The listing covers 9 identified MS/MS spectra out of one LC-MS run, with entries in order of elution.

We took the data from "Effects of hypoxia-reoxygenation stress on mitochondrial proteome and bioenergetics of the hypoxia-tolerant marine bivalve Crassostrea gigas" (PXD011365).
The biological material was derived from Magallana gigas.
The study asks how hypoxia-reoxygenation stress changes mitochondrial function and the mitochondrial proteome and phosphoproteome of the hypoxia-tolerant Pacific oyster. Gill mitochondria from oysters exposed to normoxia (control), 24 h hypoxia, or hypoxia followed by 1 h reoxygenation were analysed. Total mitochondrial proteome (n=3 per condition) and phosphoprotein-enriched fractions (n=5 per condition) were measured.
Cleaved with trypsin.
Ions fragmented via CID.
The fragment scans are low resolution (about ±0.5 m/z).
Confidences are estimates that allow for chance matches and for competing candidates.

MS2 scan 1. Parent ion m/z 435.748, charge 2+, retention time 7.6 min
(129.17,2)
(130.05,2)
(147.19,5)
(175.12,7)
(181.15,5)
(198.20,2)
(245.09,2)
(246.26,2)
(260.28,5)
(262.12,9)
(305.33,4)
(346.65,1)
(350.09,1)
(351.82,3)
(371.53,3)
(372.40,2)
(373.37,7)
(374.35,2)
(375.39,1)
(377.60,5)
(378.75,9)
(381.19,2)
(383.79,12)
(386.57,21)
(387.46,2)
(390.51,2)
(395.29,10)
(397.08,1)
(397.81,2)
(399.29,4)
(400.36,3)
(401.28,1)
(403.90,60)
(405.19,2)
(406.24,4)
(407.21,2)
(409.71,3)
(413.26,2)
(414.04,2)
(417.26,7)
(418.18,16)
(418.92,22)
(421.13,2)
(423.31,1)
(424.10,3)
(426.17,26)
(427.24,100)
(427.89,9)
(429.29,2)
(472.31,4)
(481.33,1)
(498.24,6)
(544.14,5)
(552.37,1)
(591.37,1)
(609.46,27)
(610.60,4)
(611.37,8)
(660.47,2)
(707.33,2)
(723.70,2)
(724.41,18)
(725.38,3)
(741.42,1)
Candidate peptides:
1. NM[Oxidation]HVLLK: very high
Formula: C38H67N11O10S
Assigned peaks: 129.17 (y1-H2O), 147.19 (y1), 245.09 (b2-NH3), 260.28 (y2), 262.12 (b2), 305.33 (y5^2), 373.37 (y3), 374.35 (y3+i), 378.75 (y6^2), 399.29 (b3), 472.31 (y4), 498.24 (b4), 609.46 (y5), 610.60 (y5+i), 611.37 (b5), 724.41 (b6), 725.38 (b6+i)

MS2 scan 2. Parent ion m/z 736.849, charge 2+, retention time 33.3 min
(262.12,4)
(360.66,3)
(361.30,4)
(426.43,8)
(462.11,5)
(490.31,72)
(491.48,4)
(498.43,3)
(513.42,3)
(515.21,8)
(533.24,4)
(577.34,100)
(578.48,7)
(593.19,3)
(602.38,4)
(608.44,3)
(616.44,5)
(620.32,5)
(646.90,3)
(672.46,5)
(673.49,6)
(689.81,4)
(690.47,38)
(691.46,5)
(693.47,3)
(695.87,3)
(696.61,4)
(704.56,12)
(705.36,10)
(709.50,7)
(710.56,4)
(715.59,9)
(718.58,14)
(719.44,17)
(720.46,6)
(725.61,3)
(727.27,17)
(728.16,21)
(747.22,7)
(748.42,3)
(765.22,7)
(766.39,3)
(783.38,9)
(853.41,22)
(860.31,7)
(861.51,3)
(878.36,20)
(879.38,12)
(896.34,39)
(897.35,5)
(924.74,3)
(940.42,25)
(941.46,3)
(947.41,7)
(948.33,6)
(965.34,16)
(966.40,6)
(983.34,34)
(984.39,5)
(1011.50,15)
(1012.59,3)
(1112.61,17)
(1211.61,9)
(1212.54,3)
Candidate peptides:
1. NM[Oxidation]VTASYISPAM[Oxidation]R: very high
Formula: C61H101N17O21S2
Assigned peaks: 262.12 (b2), 361.30 (b3), 462.11 (b4), 490.31 (y4), 491.48 (y4+i), 515.21 (b5-H2O), 533.24 (b5), 577.34 (y5), 578.48 (y5+i), 602.38 (b6-H2O), 620.32 (b6), 672.46 (y6-H2O), 690.47 (y6), 691.46 (y6+i), 728.16 (parent-H2O^2), 765.22 (b7-H2O), 783.38 (b7), 853.41 (y7), 878.36 (b8-H2O), 896.34 (b8), 897.35 (b8+i), 940.42 (y8), 941.46 (y8+i), 965.34 (b9-H2O), 983.34 (b9), 984.39 (b9+i), 1011.50 (y9), 1012.59 (y9+i), 1112.61 (y10), 1211.61 (y11), 1212.54 (y11+i)

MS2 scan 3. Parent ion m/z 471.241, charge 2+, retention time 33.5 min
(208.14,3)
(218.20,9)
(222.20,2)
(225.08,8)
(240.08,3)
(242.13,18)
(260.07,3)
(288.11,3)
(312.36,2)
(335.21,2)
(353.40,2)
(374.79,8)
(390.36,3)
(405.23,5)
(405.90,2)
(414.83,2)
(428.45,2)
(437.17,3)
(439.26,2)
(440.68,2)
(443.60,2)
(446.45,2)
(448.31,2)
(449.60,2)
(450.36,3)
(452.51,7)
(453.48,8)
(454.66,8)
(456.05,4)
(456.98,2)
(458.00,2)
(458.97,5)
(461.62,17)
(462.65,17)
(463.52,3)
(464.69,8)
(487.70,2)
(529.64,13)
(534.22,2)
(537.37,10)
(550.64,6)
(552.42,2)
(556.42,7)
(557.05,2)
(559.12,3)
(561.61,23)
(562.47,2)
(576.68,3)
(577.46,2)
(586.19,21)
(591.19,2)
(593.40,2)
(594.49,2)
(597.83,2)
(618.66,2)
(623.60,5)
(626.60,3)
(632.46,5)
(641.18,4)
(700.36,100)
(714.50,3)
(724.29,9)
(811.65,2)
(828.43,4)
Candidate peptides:
1. IQYFGDAK: very high
Formula: C44H64N10O13
Assigned peaks: 218.20 (y2), 225.08 (b2-NH3), 242.13 (b2), 405.23 (b3), 537.37 (y5), 552.42 (b4), 700.36 (y6), 724.29 (b6), 828.43 (y7)

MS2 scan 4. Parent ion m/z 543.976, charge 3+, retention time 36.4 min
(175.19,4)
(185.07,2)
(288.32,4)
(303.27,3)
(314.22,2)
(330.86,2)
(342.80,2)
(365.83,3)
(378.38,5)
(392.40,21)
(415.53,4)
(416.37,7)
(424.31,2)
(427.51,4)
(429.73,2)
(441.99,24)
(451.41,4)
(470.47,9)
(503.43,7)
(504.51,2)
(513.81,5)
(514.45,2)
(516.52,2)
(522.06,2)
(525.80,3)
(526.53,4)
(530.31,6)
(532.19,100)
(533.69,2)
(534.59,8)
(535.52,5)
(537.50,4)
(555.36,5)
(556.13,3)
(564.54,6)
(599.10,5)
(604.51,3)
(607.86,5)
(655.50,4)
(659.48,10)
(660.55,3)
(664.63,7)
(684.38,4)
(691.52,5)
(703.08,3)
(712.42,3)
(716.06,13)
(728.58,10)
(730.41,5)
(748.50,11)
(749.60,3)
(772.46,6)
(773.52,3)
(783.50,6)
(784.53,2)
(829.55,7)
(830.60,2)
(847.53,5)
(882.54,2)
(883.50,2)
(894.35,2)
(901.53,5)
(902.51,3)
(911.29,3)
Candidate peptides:
1. ALRPM[Oxidation]VVVGSTSLQR: very high
Formula: C69H124N22O21S
Assigned peaks: 175.19 (y1), 303.27 (y2), 392.40 (b7^2), 416.37 (y3), 424.31 (y8^2), 441.99 (b8^2), 470.47 (b9^2), 503.43 (y4), 504.51 (y4+i), 564.54 (b11^2), 604.51 (y5), 684.38 (b6), 691.52 (y6), 728.58 (b14^2), 748.50 (y7), 749.60 (y7+i), 783.50 (b7), 784.53 (b7+i), 847.53 (y8), 882.54 (b8)

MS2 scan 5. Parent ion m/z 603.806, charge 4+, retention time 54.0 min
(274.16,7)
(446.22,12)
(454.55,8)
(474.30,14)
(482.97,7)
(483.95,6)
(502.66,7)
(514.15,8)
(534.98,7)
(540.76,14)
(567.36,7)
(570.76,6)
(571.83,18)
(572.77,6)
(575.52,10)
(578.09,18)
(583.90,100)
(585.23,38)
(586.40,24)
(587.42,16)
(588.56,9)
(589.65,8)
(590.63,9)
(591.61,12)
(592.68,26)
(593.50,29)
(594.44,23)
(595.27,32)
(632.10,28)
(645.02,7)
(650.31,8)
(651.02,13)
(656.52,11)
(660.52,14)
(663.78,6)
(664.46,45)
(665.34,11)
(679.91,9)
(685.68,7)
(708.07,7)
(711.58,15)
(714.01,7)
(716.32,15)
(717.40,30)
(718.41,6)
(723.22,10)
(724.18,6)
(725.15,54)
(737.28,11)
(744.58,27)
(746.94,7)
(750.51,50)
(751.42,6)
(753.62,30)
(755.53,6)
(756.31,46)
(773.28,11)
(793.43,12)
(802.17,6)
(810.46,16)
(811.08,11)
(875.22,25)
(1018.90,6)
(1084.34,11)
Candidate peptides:
1. GKSFEELKTELGEGNEAM[Oxidation]SLVK: very high
Formula: C103H170N26O38S
Assigned peaks: 446.22 (y4), 482.97 (y9^2), 540.76 (b15^3), 583.90 (b16^3), 593.50 (y5), 656.52 (b18^3), 660.52 (b12^2), 664.46 (y6), 665.34 (y6+i), 723.22 (b20^3), 725.15 (b13^2), 744.58 (b14-H2O^2), 753.62 (b14^2), 756.31 (b21^3), 773.28 (b7-H2O), 793.43 (y7), 810.46 (b15^2), 875.22 (b16^2), 1084.34 (b20^2)

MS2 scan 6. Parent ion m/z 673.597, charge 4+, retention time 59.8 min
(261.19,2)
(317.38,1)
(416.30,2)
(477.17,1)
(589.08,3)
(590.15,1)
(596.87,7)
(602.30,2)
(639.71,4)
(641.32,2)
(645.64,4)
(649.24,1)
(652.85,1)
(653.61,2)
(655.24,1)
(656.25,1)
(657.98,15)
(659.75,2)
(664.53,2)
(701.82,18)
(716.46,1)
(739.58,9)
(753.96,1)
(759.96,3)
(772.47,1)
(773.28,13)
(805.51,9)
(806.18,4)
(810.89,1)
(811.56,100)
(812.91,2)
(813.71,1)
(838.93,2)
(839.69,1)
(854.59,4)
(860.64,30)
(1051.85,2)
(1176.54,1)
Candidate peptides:
1. IM[Oxidation]DTIGEELRVNKPEAYNWVAAR: high
Formula: C118H187N33O37S
Assigned peaks: 589.08 (y10^2), 602.30 (y5), 639.71 (y16^3), 701.82 (y18^3 or y12-NH3^2), 805.51 (y21-H2O^3 or y21-NH3^3), 811.56 (y21^3)

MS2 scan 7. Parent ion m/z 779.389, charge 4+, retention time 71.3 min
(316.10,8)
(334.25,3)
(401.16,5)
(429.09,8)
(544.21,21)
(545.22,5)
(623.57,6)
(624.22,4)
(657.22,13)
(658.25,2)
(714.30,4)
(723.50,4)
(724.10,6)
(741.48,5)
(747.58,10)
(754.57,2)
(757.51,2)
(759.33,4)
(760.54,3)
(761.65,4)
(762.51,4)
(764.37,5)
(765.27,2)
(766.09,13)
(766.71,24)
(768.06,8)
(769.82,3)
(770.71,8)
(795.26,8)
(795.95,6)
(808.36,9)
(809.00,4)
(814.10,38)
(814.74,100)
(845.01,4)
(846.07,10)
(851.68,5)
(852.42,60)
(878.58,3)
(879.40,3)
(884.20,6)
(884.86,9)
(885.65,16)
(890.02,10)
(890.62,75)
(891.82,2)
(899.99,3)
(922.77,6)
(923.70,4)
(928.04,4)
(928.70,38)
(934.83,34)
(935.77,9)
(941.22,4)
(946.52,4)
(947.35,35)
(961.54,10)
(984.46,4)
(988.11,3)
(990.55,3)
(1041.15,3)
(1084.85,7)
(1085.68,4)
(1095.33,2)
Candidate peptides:
1. EM[Oxidation]GLDLGSGASNVPINFTKDEINMYVKR: high
Formula: C134H216N36O45S2; From protein: glycerol-3-phosphate dehydrogenase (CGI_10005907, K1PW39); Protein positions: 398-425
Assigned peaks: 316.10 (b3-H2O), 334.25 (b3), 544.21 (b5-H2O), 545.22 (b5-H2O+i), 657.22 (b6-H2O), 658.25 (b6-H2O+i), 714.30 (b7-H2O), 766.09 (y20^3), 795.26 (y21^3), 814.10 (y22^3), 934.83 (y15^2), 947.35 (b10), 1041.15 (y17^2)

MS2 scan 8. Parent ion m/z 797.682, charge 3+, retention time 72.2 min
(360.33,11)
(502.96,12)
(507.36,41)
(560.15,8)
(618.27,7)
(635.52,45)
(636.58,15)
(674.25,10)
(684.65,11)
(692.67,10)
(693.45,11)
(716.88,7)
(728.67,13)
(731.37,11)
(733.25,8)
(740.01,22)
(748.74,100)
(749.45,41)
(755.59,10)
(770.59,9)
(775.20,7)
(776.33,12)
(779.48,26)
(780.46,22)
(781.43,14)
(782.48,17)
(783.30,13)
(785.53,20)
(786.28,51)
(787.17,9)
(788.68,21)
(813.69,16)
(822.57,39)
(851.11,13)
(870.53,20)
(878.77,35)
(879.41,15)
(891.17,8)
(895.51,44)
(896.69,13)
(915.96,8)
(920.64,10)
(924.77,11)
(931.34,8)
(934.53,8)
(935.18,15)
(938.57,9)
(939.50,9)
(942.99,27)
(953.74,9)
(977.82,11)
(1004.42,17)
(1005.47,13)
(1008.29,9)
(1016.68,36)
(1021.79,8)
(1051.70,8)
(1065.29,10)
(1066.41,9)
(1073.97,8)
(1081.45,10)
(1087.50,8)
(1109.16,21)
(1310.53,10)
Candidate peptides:
1. AATDNAM[Oxidation]DM[Oxidation]QDNWFLQFNAR: high
Formula: C101H147N29O35S2
Assigned peaks: 360.33 (y3), 507.36 (y4), 618.27 (y5-NH3), 635.52 (y5), 636.58 (y5+i), 748.74 (y6 or b13^2), 822.57 (b14^2), 851.11 (y13^2), 878.77 (b15^2), 895.51 (y7), 896.69 (y7+i), 924.77 (y14^2), 942.99 (b16^2), 1016.68 (b17^2), 1081.45 (b10), 1109.16 (b19^2), 1310.53 (b12)

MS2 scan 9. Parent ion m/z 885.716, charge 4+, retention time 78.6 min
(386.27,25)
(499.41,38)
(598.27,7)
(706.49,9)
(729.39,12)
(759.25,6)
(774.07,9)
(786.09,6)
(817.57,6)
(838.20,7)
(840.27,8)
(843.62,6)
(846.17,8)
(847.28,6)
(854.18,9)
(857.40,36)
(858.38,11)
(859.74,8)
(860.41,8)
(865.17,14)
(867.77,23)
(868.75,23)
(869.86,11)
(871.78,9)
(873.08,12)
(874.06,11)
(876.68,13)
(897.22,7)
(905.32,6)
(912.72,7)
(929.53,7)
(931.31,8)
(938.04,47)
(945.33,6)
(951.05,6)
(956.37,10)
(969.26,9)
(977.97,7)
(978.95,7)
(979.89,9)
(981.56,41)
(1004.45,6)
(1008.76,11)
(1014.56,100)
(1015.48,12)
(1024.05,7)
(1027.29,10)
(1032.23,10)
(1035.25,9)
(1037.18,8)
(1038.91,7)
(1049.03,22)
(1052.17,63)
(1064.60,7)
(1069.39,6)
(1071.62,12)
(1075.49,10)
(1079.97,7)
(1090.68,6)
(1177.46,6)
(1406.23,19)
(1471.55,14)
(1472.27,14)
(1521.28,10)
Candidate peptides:
1. GIADAFDLPGLREM[Oxidation]VEDIIAEQIANIMVLPNR: high
Formula: C155H255N41O49S2
Assigned peaks: 386.27 (y3), 499.41 (y4), 598.27 (y5), 729.39 (y6), 857.40 (b16-H2O^2 or b16-NH3^2), 929.53 (a10), 951.05 (y25^3), 956.37 (y8), 979.89 (b18^2), 1406.23 (b26^2), 1521.28 (b28^2)